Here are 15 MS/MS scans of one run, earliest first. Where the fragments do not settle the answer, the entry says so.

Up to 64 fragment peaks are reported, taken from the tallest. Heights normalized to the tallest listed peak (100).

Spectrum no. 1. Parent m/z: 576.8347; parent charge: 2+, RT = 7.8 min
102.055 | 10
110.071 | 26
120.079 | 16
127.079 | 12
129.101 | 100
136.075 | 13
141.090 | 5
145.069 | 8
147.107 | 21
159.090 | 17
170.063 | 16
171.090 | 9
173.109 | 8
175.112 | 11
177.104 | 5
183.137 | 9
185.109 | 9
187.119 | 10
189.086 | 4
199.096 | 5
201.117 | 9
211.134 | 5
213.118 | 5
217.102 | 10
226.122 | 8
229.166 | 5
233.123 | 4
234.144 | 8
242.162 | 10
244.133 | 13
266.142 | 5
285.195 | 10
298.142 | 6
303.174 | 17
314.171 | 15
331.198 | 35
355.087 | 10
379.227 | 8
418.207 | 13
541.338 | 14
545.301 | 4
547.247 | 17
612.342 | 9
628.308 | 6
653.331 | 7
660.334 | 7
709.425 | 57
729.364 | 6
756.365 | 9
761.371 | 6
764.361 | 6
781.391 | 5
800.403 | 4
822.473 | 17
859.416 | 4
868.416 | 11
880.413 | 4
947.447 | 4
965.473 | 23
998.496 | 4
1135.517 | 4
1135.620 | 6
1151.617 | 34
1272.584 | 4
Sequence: DSLKPAPLPSK
Conf.: 0.70
Lower-ranked matches: -
Peak assignments: 129.101 y1-H2O, 234.144 y2, 298.142 b3-H2O, 314.171 y3-NH3, 331.198 y3, 541.338 y5, 612.342 b6, 709.425 y7, 822.473 b8

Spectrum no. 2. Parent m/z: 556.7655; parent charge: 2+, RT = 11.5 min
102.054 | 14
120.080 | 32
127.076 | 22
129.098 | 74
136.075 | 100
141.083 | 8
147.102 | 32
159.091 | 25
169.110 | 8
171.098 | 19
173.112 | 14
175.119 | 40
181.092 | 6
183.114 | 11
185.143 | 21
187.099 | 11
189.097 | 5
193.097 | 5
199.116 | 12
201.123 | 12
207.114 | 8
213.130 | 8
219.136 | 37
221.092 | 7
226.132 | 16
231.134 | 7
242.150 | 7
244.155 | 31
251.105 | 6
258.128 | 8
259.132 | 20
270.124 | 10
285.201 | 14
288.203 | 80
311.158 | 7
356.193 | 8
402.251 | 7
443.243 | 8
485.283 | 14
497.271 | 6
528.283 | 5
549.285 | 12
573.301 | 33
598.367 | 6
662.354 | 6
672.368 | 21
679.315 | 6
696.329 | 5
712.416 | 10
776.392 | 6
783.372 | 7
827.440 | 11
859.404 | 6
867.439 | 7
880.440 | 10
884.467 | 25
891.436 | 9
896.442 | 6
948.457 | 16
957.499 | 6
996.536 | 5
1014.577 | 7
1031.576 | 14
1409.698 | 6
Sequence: YGDNLM(ox)NIR selected as M+1
Conf.: 0.99
Lower-ranked matches: -
Mods: oxidation on M6
Chemical formula: C46H74N14O16S
Backbone bonds with an ion: 5 of 8
Peak assignments: 136.075 imm Y, 175.119 y1, 193.097 a2, 221.092 b2, 288.203 y2, 485.283 y4-CH4SO, 549.285 y4, 598.367 y5-CH4SO, 712.416 y6-CH4SO, 827.440 y7-CH4SO, 891.436 y7, 948.457 y8

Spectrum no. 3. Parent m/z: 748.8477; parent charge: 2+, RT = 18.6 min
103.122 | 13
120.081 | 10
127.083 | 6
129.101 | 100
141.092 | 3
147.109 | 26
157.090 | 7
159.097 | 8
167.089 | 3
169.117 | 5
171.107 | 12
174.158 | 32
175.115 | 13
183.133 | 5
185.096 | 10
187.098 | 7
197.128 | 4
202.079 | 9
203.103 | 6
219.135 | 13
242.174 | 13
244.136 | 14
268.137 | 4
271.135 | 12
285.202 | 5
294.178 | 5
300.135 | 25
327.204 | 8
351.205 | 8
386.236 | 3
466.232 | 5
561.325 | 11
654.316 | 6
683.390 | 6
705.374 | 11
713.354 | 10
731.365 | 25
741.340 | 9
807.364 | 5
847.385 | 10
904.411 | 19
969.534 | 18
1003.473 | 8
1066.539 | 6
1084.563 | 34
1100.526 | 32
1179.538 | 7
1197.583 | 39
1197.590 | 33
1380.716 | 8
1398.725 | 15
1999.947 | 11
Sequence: PSDPPVYSTSN(deam)GFK
Conf.: 0.98
Lower-ranked matches: -
Mods: deamidation on N11
Chemical formula: C67H97N15O24
Backbone bonds with an ion: 9 of 13
Peak assignments: 120.081 imm F, 129.101 y1-H2O, 294.178 y2, 351.205 y3, 466.232 y4, 654.316 y6, 741.340 y7, 904.411 y8, 1003.473 y9, 1100.526 y10, 1197.583 y11

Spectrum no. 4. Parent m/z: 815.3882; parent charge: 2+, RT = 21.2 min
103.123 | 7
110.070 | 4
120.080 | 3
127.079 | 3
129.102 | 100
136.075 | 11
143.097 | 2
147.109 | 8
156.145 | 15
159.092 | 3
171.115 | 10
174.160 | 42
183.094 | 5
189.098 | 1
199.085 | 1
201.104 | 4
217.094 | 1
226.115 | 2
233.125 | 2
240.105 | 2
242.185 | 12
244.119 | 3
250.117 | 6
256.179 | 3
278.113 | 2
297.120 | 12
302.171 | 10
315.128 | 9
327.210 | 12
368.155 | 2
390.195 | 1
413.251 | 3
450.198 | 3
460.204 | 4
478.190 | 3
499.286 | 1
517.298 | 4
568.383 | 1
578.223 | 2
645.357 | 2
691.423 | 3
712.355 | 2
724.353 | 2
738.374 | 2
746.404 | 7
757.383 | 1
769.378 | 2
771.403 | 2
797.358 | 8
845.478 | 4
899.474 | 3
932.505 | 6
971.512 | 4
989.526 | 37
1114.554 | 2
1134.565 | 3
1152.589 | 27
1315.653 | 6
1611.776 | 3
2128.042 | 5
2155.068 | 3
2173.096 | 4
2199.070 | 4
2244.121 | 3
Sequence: unknown

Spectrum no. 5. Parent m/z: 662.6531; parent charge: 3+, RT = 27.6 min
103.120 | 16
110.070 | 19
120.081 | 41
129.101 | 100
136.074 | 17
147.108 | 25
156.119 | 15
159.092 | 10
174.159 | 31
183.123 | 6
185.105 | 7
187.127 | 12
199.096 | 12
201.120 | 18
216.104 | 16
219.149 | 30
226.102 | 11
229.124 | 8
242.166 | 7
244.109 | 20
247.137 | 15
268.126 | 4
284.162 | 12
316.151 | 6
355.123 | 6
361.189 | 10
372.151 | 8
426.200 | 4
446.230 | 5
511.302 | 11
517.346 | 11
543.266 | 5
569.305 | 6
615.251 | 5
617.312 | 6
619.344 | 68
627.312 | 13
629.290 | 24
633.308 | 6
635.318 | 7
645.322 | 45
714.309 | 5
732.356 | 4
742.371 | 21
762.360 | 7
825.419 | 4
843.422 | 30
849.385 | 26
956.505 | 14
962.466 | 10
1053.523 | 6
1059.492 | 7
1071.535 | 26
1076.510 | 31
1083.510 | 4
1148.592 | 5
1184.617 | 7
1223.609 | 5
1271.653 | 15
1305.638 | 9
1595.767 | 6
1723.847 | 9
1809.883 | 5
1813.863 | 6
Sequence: NEQQDVSIDLTLSEEHK selected as M+1
Conf.: 0.99
Lower-ranked matches: -
Mods: none
Chemical formula: C82H133N23O34
Backbone bonds with an ion: 8 of 16
Peak assignments: 110.070 imm H, 129.101 y1-H2O, 316.151 int SID, 355.123 b3-NH3, 372.151 b3, 629.290 y5, 714.309 b6, 742.371 y6, 825.419 y7-H2O, 843.422 y7, 956.505 y8, 1053.523 y9-H2O, 1071.535 y9, 1184.617 y10, 1271.653 y11, 1723.847 y15-H2O

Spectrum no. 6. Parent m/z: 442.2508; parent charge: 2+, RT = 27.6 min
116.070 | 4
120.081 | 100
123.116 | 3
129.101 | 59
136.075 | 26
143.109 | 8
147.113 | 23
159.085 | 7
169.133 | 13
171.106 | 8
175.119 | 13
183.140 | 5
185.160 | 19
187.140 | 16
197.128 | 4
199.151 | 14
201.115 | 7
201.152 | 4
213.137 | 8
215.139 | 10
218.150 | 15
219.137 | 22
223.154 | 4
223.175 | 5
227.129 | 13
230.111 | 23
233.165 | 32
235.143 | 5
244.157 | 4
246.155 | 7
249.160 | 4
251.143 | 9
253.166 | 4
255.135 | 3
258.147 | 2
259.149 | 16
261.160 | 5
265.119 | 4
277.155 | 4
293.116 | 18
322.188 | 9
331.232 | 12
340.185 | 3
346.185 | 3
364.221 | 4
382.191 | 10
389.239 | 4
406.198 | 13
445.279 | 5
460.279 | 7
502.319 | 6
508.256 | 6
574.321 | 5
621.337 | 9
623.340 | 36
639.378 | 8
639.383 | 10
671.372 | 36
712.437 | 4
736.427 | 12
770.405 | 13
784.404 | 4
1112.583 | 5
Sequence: FLYEIAK
Conf.: 0.99
Lower-ranked matches: -
Mods: none
Chemical formula: C44H66N8O11
Backbone bonds with an ion: 6 of 6
Peak assignments: 120.081 imm F, 129.101 y1-H2O, 136.075 imm Y, 147.113 y1, 218.150 y2, 233.165 a2, 261.160 b2, 331.232 y3, 406.198 int LYE, 460.279 y4, 623.340 y5, 736.427 y6

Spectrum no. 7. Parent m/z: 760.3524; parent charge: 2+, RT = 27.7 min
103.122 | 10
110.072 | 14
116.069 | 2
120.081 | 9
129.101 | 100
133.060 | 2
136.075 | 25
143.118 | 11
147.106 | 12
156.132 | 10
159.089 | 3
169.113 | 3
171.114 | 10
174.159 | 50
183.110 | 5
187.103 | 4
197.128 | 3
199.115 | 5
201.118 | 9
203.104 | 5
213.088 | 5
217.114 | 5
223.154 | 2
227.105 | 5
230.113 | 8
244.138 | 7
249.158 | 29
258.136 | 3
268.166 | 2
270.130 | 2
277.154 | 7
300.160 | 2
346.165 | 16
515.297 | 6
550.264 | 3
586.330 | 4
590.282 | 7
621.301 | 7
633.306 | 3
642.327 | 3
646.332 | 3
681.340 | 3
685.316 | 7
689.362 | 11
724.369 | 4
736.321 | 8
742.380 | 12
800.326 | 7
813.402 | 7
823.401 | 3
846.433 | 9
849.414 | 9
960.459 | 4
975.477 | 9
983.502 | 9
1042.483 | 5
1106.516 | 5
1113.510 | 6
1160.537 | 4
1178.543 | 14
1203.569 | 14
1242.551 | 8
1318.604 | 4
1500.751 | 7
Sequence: SIDPMESQEIVDR selected as M+1
Conf.: 0.75
Lower-ranked matches: -
Peak assignments: 742.380 y6-NH3, 846.433 y7, 975.477 y8, 1106.516 y9, 1203.569 y10, 1318.604 y11

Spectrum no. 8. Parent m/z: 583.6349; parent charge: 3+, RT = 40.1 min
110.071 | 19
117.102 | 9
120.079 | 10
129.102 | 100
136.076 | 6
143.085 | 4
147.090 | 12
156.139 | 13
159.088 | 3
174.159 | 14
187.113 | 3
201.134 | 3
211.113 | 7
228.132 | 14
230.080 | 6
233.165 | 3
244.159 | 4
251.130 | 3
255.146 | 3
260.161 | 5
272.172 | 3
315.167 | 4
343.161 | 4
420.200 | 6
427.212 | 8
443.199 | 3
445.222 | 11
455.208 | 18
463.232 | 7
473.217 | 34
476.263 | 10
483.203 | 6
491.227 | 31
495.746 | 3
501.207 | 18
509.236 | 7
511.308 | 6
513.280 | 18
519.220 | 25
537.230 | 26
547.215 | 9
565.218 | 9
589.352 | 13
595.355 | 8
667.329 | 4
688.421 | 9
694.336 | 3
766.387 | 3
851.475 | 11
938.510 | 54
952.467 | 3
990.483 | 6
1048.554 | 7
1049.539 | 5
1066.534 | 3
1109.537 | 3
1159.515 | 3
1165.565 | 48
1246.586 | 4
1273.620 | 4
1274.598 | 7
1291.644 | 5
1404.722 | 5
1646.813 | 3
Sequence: NDLLSTIHSVTASSSSK selected as M+2
Conf.: 0.85
Lower-ranked matches: -
Mods: none
Chemical formula: C72H123N21O29
Backbone bonds with an ion: 7 of 16
Peak assignments: 110.071 imm H, 129.102 y1-H2O, 230.080 b2, 315.167 a3, 343.161 b3, 427.212 y9++, 495.746 y10++, 667.329 y7, 766.387 y8, 990.483 y10, 1273.620 y13-H2O, 1274.598 y13-NH3, 1291.644 y13, 1404.722 y14

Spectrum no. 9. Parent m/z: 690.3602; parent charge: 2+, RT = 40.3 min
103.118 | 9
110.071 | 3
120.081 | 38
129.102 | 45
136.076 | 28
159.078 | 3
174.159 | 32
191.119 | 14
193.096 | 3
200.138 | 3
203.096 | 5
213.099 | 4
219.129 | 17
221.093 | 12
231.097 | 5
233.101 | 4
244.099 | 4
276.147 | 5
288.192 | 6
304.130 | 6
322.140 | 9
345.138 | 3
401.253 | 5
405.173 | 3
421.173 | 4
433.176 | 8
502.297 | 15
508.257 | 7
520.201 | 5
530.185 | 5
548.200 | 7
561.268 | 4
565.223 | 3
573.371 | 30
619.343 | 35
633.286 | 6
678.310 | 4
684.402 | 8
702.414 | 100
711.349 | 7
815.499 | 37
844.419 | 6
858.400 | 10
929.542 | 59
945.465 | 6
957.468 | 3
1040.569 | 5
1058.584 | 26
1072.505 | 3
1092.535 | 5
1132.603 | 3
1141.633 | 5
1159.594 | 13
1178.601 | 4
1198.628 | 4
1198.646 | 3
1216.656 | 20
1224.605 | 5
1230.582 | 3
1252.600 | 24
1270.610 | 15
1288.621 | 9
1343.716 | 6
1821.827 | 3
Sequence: YGTENIEATILR
Conf.: 0.99
Lower-ranked matches: -
Mods: none
Chemical formula: C60H98N16O21
Backbone bonds with an ion: 7 of 11
Peak assignments: 136.076 imm Y, 159.078 int GT, 193.096 a2, 221.093 b2, 231.097 int TE, 304.130 b3-H2O, 322.140 b3, 345.138 int TEN, 433.176 b4-H2O, 548.200 b5-NH3, 565.223 b5, 573.371 y5, 678.310 b6, 684.402 y6-H2O, 702.414 y6, 815.499 y7, 929.542 y8, 1040.569 y9-H2O, 1058.584 y9, 1198.646 y11-H2O, 1216.656 y11

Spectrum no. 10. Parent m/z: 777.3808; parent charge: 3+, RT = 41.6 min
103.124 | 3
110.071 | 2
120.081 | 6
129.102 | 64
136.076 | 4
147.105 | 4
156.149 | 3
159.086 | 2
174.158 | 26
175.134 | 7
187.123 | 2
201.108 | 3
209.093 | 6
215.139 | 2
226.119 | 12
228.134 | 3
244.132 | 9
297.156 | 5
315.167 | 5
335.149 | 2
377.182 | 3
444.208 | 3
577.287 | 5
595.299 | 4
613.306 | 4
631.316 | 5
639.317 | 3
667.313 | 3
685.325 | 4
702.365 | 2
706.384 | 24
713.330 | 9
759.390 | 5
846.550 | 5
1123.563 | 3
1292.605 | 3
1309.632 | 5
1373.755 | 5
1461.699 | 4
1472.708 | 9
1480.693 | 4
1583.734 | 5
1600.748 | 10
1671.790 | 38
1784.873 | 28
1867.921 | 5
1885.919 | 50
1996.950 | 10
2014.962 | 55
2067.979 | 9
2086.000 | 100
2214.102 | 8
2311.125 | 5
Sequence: DKAETLAQYGEEQFTTWRR selected as M+1
Conf.: 0.95
Lower-ranked matches: -
Mods: none
Chemical formula: C102H153N29O34
Backbone bonds with an ion: 10 of 18
Peak assignments: 120.081 imm F, 136.076 imm Y, 215.139 int TL, 226.119 b2-H2O, 244.132 b2, 297.156 b3-H2O, 315.167 b3, 377.182 int QFT, 444.208 b4, 702.365 y5-NH3, 1123.563 y8, 1292.605 y10-NH3, 1309.632 y10, 1472.708 y11, 1583.734 y12-NH3, 1600.748 y12, 1671.790 y13, 1784.873 y14, 1867.921 y15-H2O, 1885.919 y15, 1996.950 y16-H2O, 2014.962 y16, 2067.979 y17-H2O, 2086.000 y17, 2214.102 y18

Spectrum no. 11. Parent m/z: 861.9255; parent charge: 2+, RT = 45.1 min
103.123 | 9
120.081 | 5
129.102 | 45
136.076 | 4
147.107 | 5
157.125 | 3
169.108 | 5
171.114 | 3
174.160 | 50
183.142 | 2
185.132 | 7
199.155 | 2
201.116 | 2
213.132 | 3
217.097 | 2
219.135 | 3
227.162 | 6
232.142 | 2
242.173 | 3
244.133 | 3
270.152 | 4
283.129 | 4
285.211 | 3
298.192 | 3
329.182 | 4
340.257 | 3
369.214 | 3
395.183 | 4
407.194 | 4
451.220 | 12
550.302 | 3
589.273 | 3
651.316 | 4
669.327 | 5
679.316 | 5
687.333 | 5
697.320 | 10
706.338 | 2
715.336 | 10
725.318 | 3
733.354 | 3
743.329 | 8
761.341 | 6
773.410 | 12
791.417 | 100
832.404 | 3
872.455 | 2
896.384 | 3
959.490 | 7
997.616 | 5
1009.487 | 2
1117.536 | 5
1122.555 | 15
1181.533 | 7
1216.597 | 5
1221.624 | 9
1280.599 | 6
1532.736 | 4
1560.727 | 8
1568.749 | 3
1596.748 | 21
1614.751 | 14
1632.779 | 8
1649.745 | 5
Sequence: TAVGIVGDIAAM(ox)YPDGR selected as M+1
Conf.: 0.30
Lower-ranked matches: -
Peak assignments: 136.076 imm Y, 232.142 y2, 329.182 b4, 589.273 y5-H2O, 832.404 y8-CH4SO, 896.384 y8, 1009.487 y9, 1117.536 y11-CH4SO, 1181.533 y11, 1216.597 y12-CH4SO, 1280.599 y12, 1532.736 y15-NH3

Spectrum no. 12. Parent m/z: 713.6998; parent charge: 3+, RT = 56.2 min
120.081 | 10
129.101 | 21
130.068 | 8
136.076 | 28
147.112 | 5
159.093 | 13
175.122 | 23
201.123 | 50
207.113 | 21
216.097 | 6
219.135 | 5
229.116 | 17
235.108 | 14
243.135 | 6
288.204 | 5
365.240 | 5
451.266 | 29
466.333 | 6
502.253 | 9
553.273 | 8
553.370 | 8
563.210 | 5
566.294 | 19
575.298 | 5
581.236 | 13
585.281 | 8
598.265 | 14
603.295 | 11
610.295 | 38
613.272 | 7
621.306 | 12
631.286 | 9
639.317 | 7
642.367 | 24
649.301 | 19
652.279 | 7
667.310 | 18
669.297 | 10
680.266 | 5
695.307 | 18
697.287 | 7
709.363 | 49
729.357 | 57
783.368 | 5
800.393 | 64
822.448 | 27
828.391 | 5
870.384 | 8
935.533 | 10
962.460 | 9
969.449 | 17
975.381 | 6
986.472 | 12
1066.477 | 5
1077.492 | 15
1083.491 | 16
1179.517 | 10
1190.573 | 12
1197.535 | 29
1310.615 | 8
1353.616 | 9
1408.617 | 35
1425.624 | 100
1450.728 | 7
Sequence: LEENSEVSVSQLIVGSSGFR selected as M+2
Conf.: 0.90
Lower-ranked matches: -
Mods: none
Chemical formula: C91H149N25O34
Backbone bonds with an ion: 7 of 19
Peak assignments: 120.081 imm F, 175.122 y1, 243.135 b2, 553.273 y5, 610.295 y6, 709.363 y7, 822.448 y8, 870.384 b8-H2O, 935.533 y9, 969.449 b9-H2O

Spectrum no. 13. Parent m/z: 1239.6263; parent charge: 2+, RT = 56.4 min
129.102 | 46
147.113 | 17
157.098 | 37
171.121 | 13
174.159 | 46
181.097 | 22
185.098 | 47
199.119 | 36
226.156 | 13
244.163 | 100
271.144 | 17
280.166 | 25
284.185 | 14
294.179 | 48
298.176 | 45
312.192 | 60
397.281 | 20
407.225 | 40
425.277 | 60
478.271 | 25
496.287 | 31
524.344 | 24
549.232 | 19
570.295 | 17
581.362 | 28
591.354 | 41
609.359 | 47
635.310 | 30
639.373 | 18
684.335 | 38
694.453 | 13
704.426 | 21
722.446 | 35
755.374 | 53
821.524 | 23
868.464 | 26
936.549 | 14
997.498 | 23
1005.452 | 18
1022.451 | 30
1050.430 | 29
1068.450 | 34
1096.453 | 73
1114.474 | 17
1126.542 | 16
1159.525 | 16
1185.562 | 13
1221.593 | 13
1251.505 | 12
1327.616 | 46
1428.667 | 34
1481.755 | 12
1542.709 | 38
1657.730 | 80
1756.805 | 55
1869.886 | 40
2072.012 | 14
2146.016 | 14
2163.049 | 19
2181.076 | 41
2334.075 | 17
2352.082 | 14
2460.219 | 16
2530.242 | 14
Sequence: unknown

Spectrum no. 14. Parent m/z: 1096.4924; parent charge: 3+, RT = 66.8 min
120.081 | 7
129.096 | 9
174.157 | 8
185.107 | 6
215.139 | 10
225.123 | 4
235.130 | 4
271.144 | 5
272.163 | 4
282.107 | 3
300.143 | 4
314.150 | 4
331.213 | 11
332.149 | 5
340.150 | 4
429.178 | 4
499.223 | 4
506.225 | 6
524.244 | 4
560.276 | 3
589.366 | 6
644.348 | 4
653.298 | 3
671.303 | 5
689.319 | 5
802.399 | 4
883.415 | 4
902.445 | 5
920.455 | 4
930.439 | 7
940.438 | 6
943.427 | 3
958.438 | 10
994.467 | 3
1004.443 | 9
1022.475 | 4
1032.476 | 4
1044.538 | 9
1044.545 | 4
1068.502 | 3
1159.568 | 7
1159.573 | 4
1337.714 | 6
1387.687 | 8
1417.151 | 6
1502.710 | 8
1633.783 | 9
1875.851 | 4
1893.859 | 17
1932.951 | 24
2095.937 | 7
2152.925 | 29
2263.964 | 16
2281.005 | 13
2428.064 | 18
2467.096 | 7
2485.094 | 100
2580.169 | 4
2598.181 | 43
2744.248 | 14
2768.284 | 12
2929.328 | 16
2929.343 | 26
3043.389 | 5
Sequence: EIDPSFIGFQGSDEFDDLDDALSEPTDRR selected as M+1
Conf.: 0.90
Lower-ranked matches: -
Mods: none
Chemical formula: C141H208N36O55
Backbone bonds with an ion: 13 of 28
Peak assignments: 120.081 imm F, 215.139 a2, 225.123 b2-H2O, 272.163 int ALS, 340.150 b3-H2O, 524.244 b5-H2O, 644.348 y5, 671.303 b6-H2O, 689.319 b6, 802.399 b7, 1044.545 y9, 1159.568 y10, 1387.687 y12, 1502.710 y13, 1875.851 y16-H2O, 1893.859 y16, 2095.937 y18, 2152.925 y19, 2263.964 y20-NH3, 2281.005 y20, 2428.064 y21, 2467.096 y22-H2O, 2485.094 y22, 2580.169 y23-H2O, 2598.181 y23, 2929.328 y26

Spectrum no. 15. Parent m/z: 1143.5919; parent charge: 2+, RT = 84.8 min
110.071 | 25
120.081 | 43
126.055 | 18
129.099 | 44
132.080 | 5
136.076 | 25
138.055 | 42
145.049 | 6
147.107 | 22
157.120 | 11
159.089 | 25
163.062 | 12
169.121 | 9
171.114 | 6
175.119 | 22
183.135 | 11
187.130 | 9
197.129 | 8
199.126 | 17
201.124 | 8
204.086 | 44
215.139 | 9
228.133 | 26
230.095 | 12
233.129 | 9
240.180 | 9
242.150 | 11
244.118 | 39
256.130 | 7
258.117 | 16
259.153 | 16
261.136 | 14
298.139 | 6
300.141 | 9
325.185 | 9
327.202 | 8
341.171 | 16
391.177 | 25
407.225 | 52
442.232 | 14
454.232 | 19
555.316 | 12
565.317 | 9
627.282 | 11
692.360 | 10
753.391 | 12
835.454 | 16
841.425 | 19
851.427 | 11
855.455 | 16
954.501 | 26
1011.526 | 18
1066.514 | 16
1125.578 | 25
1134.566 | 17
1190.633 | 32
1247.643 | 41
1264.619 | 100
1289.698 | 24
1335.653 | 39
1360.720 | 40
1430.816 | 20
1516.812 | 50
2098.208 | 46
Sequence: GWFYTLGVLGTHLFGEVPYK selected as M+2
Conf.: 0.70
Lower-ranked matches: -
Peak assignments: 110.071 imm H, 120.081 imm F, 136.076 imm Y, 327.202 int GVLG, 391.177 b3, 407.225 y3, 692.360 y6, 1190.633 y10, 1247.643 y11, 1360.720 y12, 1516.812 y14

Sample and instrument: Protease for the digest: trypsin.